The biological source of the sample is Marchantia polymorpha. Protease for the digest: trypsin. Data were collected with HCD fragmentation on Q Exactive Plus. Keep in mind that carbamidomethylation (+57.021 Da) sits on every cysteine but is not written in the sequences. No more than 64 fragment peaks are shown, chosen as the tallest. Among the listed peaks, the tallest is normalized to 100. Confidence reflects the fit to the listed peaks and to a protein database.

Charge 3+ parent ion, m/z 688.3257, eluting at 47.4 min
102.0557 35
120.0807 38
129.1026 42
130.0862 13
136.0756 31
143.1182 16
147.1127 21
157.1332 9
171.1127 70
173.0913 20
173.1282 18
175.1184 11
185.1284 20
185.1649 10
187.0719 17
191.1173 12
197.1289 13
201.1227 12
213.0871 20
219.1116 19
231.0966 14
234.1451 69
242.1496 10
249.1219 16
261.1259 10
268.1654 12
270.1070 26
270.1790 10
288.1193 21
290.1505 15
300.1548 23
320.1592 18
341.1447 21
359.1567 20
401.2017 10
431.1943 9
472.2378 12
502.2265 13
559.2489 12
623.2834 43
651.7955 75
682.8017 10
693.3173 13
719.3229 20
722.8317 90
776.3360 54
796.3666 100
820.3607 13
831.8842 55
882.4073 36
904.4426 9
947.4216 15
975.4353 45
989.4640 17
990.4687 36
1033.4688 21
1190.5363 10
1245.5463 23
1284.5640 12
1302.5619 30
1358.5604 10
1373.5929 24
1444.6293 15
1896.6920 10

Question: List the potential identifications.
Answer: LGETAFAAGPDEKGPSGEDSK - 0.99

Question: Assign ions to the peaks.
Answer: imm(E) at 102.06; imm(F) at 120.08; y1-H2O at 129.10; y1-NH3 at 130.09; a2 at 143.12; y1 at 147.11; b2 at 171.11; int TA at 173.09; int GE at 187.07; int AF-CO at 191.12; int PD at 213.09; int AF at 219.11; y4-NH3++ at 231.10; y2 at 234.15; int GPD at 270.11; int GET at 288.12; int AFA at 290.15; b3 at 300.15; int TAF at 320.16; int AGPD at 341.14; int GETA at 359.16; b4 at 401.20; b5 at 472.24; y12++ at 623.28; y13++ at 651.80; y7 at 719.32; y15++ at 722.83; y8 at 776.34; y16++ at 796.37; y17++ at 831.88; y18++ at 882.41; y9 at 904.44; y20++ at 975.44; y10 at 1033.47; y12 at 1245.55; y13-H2O at 1284.56; y13 at 1302.56; y14 at 1373.59; y15 at 1444.63

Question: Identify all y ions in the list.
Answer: y1, y2, y7, y8, y9, y10, y12, y13, y14, y15, y16, y17, y18 and y20.

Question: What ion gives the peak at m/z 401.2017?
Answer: The ion b4 gives the peak at m/z 401.2017; it corresponds to the first 4 residues (LGET), charge 1+.

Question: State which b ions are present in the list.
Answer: b2, b3, b4 and b5.

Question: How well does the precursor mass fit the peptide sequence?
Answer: m/z calculated: 688.3236. Resulting error: +3.0 ppm.